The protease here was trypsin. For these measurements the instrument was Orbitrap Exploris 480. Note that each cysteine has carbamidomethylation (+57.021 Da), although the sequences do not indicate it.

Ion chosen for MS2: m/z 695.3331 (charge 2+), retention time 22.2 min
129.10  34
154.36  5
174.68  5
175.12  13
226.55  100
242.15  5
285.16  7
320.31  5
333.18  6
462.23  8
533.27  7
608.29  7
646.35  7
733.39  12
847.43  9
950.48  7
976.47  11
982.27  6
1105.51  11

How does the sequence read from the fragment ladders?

The 2+ precursor at m/z 695.3331 corresponds to a neutral mass of 1388.652 Da.

The y ladder begins at 19.018 (water plus a proton) and is read from the C-terminus:
y1 175.12: +156.10 = R
y3 333.18: +158.06 = a gap that may be A + S, or G + T (this step gives no order)
y4 462.23: +129.05 = E
y5 533.27: +71.04 = A
y6 646.35: +113.08 = L/I
y7 733.39: +87.04 = S
y8 847.43: +114.04 = N
y9 976.47: +129.04 = E
y10 1105.51: +129.04 = E
From the final y ion to the full peptide (MH+): 284.15 = a gap that may be Q + R (this step gives no order)

Reading, N- to C-terminus: (284.15 Da)EENSLAE(158.06 Da)R (unresolved stretches are given as masses). Leu and Ile weigh the same, so both are written L.

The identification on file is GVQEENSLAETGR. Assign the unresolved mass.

284.15: GVQ, 284.148 by calculation
158.06: TG, 158.069 by calculation
Total: 1388.653 Da calculated, 1388.652 Da from the precursor.

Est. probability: 0.99
Identified fragments: 129.10 [a2], 175.12 [y1], 733.39 [y7], 1105.51 [y10], 976.47 [y9], 847.43 [y8], 462.23 [y4], 285.16 [b3], 533.27 [y5], 646.35 [y6], 333.18 [y3]